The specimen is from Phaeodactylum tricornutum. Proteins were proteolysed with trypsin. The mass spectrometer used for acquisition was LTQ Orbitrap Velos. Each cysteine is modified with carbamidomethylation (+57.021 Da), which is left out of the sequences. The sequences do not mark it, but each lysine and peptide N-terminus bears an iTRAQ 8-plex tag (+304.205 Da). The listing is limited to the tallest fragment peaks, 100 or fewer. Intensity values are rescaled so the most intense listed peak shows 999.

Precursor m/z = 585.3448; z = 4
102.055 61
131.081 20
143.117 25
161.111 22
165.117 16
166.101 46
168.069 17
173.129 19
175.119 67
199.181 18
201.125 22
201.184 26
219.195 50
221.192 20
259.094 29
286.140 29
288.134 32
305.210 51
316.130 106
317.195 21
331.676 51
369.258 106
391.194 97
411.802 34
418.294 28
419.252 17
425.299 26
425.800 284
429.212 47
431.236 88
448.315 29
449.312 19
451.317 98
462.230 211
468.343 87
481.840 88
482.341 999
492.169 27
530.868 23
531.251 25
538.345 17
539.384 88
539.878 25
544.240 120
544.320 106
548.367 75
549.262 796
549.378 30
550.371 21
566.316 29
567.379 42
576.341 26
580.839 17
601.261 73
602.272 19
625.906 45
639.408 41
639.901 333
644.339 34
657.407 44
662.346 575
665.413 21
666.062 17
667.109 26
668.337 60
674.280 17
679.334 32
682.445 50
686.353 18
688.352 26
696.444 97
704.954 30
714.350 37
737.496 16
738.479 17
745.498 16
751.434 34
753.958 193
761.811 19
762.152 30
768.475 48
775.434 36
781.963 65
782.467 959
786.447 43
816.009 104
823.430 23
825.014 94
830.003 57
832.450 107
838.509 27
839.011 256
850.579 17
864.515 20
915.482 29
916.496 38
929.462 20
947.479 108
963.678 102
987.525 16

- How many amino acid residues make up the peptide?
  15 residues.

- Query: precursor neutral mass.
  Neutral mass = 4 × (m/z − 1.00728) = 2337.350 Da.

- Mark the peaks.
  * 175.119 = y1+
* 391.194 = y3+
* 462.230 = y4+
* 549.262 = y5+
* 662.346 = y6+
* 331.676 = y6++
* 775.434 = y7+
* 832.450 = y8+
* 947.479 = y9+
* 688.352 = y12++
* 369.258 = b1++
* 425.800 = b2++
* 963.678 = b3+
* 482.341 = b3++
* 530.868 = b4++
* 639.901 = b5++
* 696.444 = b6++
* 753.958 = b7++
* 782.467 = b8++
* 839.011 = b9++
* 531.251 = y5-H2O+
* 644.339 = y6-H2O+
* 929.462 = y9-H2O+
* 679.334 = y12-H2O++
* 830.003 = b9-H2O++
* 580.839 = precursor-H2O++++
* 286.140 = IDG internal
* 288.134 = PW[+31.9898]-CO internal
* 316.130 = PW[+31.9898] internal
* 429.212 = LPW[+31.9898] internal
* 544.240 = PW[+31.9898]ID internal
* 601.261 = PW[+31.9898]IDG internal
* 102.055 = E immonium
* 305.210 = tag ion

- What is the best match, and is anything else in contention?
  KLLPW[+31.9898]IDGLLSASER - 0.90

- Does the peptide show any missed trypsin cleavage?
  Count: 1. Location: after K1.

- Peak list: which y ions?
  y1, y3, y4, y5, y6, y7, y8, y9 and y12.

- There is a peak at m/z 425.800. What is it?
  m/z 425.800, ion b2++, the first 2 residues (KL), charge 2+.